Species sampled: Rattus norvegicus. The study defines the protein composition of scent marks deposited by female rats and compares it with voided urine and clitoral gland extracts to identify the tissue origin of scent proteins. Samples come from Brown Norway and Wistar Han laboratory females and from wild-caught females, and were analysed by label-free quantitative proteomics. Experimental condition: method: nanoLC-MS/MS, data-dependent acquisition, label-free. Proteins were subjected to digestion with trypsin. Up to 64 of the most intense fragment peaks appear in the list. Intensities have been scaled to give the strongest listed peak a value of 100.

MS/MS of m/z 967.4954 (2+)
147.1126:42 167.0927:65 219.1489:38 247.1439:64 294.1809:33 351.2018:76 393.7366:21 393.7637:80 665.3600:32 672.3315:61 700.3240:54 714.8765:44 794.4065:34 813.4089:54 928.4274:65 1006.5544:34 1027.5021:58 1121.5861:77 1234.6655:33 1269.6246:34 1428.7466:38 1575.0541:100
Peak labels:
m/z 147.1126: y1
m/z 294.1809: y2
m/z 351.2018: y3
m/z 665.3600: y6
m/z 794.4065: y7
m/z 1006.5544: y9
m/z 1121.5861: y10
m/z 1234.6655: y11
m/z 1428.7466: y12
m/z 714.8765: y12++
m/z 247.1439: b2
m/z 700.3240: b5
m/z 813.4089: b6
m/z 928.4274: b7
m/z 1027.5021: b8
m/z 1269.6246: b10
m/z 219.1489: a2
m/z 672.3315: a5
Top candidate: VFMQH(+57.02)IDVLENSLGFK
Match probability: 75%
Alternative assignments: other (prob. 25%)